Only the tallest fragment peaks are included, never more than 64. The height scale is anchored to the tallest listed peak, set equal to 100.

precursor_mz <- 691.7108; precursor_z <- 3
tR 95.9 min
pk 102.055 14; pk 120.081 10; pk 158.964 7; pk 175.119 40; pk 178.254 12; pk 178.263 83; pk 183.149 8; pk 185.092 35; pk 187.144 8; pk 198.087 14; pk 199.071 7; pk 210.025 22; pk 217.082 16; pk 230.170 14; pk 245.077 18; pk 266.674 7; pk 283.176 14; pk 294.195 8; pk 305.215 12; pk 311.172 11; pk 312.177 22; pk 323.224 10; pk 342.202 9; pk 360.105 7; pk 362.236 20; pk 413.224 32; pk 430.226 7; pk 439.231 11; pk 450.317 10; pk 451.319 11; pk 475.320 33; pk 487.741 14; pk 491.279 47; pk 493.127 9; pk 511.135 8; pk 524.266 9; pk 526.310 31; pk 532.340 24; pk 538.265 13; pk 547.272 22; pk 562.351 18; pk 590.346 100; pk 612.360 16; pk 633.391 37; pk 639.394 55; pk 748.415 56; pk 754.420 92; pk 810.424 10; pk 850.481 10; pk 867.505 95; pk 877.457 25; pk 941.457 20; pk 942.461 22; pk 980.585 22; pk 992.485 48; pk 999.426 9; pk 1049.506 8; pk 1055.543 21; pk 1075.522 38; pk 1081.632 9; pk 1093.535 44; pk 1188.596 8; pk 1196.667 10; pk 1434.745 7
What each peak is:
- 175.12: y1 +R
- 754.42: y6
- 867.51: y7 +I
- 980.59: y8 +L
- 1081.63: y9 +T
- 1196.67: y10 +D
- 362.24: b1 +(+304.21)-G
- 475.32: b2 +L
- 532.34: b3 +G
- 633.39: b4 +T
- 748.42: b5 +D
- 877.46: b6 +E
- 992.49: b7 +D
- 1093.54: b8 +T
- 850.48: y7-NH3
- 1075.52: b8-H2O
- 1188.60: b9-H2O
- 199.07: int TD-H2O
- 217.08: int TD
- 245.08: int DE
- 360.11: int DED
- 102.06: E immonium
- 305.22: tag ion
Leading candidate: (+304.21)-GLGTDEDTLIEILTTR with a sodium ion in place of a proton (+21.982 Da); the site is not settled [strong]
Protein: Annexin A1 (Anxa1, P10107); Protein's organism: Mus musculus

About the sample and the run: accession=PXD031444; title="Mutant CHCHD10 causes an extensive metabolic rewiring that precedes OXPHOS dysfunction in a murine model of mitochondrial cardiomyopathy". Organism(s): Mus musculus. Experimental condition: material: heart. Proteins were proteolysed with trypsin. MS/MS on Orbitrap Fusion Lumos, fragmentation by HCD.